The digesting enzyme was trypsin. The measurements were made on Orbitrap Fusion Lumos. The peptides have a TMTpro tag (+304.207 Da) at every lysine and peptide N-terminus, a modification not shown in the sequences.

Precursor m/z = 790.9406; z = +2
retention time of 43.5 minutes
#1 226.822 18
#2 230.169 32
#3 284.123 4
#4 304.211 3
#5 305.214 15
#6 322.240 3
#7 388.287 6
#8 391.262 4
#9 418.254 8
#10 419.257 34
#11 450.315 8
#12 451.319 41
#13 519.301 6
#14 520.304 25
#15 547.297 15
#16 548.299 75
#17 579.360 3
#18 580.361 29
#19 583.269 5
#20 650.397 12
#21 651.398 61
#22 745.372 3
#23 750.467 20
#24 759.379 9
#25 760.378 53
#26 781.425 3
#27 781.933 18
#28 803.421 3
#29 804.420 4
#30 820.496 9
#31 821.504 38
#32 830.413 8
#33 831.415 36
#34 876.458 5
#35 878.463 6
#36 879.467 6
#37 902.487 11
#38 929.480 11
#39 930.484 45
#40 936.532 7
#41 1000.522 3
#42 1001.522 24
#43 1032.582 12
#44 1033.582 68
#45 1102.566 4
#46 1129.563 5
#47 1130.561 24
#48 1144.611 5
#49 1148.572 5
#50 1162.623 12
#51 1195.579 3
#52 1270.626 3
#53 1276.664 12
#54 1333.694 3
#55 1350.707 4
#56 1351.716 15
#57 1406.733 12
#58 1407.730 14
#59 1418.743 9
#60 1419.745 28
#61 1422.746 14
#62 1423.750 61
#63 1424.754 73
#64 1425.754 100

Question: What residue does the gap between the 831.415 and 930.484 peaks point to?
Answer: Delta = 99.069; match: valine (V) (residue mass 99.068).

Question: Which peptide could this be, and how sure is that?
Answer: {"NEPDAVAEK": "99%"}

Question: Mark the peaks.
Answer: 284.123 -> int. PDA; 305.214 -> intact tag; 391.262 -> a1; 419.257 -> b1; 451.319 -> y1; 520.304 -> a2; 548.299 -> b2; 580.361 -> y2; 583.269 -> int. PDAVAE; 651.398 -> y3; 750.467 -> y4; 760.378 -> b4; 781.933 -> prec-H2O++; 803.421 -> a5; 821.504 -> y5; 831.415 -> b5; 902.487 -> a6; 930.484 -> b6; 936.532 -> y6; 1001.522 -> b7; 1033.582 -> y7; 1102.566 -> a8; 1130.561 -> b8; 1144.611 -> y8-H2O; 1162.623 -> y8

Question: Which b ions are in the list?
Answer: b1, b2, b4, b5, b6, b7 and b8.

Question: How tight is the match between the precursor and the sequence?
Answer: A theoretical m/z of 790.9424 puts the error at -2.3 ppm.